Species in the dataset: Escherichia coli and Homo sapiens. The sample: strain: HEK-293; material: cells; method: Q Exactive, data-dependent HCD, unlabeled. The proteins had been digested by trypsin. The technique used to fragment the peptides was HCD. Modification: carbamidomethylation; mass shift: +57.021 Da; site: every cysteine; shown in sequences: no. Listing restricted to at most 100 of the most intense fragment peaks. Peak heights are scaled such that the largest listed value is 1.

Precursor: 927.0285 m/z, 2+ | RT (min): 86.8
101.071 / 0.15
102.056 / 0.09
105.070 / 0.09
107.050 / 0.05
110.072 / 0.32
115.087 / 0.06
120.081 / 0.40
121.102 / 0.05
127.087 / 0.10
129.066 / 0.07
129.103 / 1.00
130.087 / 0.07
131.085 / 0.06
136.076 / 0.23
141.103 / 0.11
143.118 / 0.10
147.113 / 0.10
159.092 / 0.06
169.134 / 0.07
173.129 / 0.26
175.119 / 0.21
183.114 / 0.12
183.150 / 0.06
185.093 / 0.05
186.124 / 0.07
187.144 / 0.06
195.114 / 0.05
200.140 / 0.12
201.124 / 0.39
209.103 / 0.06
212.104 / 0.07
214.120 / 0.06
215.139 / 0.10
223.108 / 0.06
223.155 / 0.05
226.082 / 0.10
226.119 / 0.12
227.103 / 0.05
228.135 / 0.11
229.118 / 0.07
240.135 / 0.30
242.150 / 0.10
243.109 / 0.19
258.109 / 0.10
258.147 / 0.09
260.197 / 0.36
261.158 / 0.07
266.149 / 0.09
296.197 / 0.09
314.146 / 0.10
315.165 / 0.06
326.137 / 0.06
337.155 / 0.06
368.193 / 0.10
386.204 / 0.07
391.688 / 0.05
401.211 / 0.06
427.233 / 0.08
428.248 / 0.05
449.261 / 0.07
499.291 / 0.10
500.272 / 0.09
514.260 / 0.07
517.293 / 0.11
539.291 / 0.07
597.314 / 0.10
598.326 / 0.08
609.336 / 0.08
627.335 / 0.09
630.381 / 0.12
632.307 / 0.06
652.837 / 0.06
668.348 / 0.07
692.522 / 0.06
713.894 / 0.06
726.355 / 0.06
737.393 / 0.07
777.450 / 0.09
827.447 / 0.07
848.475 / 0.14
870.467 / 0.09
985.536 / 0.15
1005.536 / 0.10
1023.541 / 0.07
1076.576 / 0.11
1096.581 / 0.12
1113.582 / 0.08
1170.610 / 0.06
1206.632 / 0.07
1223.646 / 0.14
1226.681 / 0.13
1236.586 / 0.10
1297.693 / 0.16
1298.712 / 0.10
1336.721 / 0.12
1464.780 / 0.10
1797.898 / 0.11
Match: ISINQALQHAFIQEKI - high
Chemical formula: C84H137N23O24
Error: +11.7 ppm
Bond coverage: 13 of 15
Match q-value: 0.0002
Protein: Serine/threonine-protein kinase PRP4 homolog (PRP4K, Q13523)
Species: Homo sapiens
Order not fixed by the main ion series: I3-N4, K15-I16
Assigned peaks: 101.071 -> immonium Q, 110.072 -> immonium H, 120.081 -> immonium F, 173.129 -> a(2), 183.114 -> b(2)-H2O, 201.124 -> b(2), 260.197 -> y(2), 296.197 -> b(3)-H2O, 315.165 -> internal SIN, 428.248 -> b(4), 499.291 -> y(4)-H2O, 500.272 -> y(4)-NH3, 517.293 -> y(4), 609.336 -> b(6)-H2O, 627.335 -> b(6), 630.381 -> y(5), 777.450 -> y(6), 848.475 -> y(7), 870.467 -> y(15)++, 985.536 -> y(8), 1005.536 -> b(9), 1076.576 -> b(10), 1096.581 -> y(9)-NH3, 1113.582 -> y(9), 1206.632 -> b(11)-NH3, 1223.646 -> b(11), 1226.681 -> y(10), 1297.693 -> y(11), 1336.721 -> b(12), 1464.780 -> b(13)